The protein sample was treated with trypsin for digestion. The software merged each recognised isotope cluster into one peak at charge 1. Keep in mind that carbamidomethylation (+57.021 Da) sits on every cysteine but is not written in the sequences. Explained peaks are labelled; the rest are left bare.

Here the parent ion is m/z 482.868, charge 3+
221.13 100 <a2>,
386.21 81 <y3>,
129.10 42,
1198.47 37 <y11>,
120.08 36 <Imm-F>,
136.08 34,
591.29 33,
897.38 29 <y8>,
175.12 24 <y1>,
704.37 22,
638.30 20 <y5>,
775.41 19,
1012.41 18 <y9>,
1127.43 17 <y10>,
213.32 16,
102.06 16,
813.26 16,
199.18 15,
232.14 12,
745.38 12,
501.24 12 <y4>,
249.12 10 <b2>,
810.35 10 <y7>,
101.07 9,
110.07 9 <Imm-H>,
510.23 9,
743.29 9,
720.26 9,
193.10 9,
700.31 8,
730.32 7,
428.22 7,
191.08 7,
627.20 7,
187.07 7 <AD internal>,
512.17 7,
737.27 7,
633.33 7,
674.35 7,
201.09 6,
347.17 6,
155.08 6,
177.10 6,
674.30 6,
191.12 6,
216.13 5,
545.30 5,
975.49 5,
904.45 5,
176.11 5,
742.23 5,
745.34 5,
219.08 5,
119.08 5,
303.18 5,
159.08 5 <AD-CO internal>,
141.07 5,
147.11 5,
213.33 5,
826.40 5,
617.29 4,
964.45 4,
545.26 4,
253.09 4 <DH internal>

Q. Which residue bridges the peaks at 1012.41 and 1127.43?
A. Delta = 115.02; match: aspartate (D) (residue mass 115.03).

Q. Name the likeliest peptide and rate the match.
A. TFADDSGDHDPNR - very high

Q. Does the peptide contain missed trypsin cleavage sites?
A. There are none.

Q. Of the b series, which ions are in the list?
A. b2.